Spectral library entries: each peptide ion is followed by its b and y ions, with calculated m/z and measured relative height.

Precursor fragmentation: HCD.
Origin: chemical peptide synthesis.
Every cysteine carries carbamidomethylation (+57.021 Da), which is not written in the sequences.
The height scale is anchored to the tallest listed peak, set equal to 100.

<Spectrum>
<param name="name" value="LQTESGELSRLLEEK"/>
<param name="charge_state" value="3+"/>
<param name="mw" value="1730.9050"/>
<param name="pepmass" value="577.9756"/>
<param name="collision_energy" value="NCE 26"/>
<x>147.113 242.150 276.155 343.198 494.295 587.327 630.843 695.365 745.888 809.918</x>
<I>1 20 4 2 1 3 9 10 100 9</I>
<label>"y1" "b2" "y2" "b3" "y8^2+" "y10^2+" "y11^2+" "y12^2+" "y13^2+" "y14^2+"</label>
</Spectrum>

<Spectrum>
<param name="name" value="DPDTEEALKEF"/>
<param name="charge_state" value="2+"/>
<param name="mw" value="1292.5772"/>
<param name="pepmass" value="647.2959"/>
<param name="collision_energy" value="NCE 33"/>
<x>166.086 213.087 295.129 328.114 423.224 429.162 536.308 558.204 589.782 607.345 687.247 736.388 758.284 871.368 966.478 1081.505 1128.505</x>
<I>100 48 3 45 44 15 15 8 7 11 12 12 24 8 10 8 4</I>
<label>"y1" "b2" "y2" "b3" "y3" "b4" "y4" "b5" "y10^2+" "y5" "b6" "y6" "b7" "b8" "y8" "y9" "b10"</label>
</Spectrum>

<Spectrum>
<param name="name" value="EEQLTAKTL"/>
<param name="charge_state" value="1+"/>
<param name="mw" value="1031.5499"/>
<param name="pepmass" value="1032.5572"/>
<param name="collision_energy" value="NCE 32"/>
<x>233.150 259.092 361.245 387.151 432.282 500.235 533.329 601.283 646.413 672.320 774.472 800.415 901.463</x>
<I>6 15 42 100 27 35 26 28 11 19 7 6 51</I>
<label>"y2" "b2" "y3" "b3" "y4" "b4" "y5" "b5" "y6" "b6" "y7" "b7" "b8"</label>
</Spectrum>

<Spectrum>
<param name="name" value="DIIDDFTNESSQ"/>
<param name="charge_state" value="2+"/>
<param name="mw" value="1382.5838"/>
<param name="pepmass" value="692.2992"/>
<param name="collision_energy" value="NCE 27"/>
<x>147.076 229.118 234.108 321.140 342.202 564.226 572.256 665.274 719.325 1063.458</x>
<I>100 59 57 24 11 12 8 12 9 19</I>
<label>"y1" "b2" "y2" "y3" "b3" "y5" "b5" "y6" "b6" "b9"</label>
</Spectrum>